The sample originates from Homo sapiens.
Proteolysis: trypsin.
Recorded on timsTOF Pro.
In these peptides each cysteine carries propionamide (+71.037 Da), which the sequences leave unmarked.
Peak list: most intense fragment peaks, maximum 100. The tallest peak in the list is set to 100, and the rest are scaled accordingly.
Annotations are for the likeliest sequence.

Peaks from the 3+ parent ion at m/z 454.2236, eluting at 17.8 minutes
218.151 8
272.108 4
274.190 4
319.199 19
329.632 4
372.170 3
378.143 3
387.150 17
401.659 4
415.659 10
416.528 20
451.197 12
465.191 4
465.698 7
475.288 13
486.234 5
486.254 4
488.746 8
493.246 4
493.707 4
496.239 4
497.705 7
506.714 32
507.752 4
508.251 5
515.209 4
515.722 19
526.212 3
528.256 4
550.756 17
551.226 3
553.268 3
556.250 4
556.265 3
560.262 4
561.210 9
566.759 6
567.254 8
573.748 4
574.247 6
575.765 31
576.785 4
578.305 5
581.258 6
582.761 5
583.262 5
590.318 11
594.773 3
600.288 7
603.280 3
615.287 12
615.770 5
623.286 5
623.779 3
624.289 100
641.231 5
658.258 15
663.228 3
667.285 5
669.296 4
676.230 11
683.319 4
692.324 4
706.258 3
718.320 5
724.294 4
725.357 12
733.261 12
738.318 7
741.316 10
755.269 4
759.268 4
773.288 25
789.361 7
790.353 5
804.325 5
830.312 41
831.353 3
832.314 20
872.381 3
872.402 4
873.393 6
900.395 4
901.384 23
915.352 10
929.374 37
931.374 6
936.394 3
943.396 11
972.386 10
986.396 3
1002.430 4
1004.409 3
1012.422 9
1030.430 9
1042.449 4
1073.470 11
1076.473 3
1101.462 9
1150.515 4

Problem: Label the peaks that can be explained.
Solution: y(2) 218.151, y(3) 319.199, y(5) 475.288, y(6) 590.318, y(9) 2+ 488.746, y(10) 1150.515, y(10) 2+ 575.765, y(11) 2+ 624.289, y(11) 3+ 416.528, b(8) 943.396, y(10)-H2O 2+ 566.759, y(10)-NH3 2+ 567.254, y(11)-H2O 2+ 615.287, y(11)-NH3 2+ 615.770, int(DDGV) 387.150, int(CRDD) 561.210, int(PCRDDD) 773.288

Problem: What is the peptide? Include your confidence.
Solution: LPCRDDDGVTAK, probability 0.99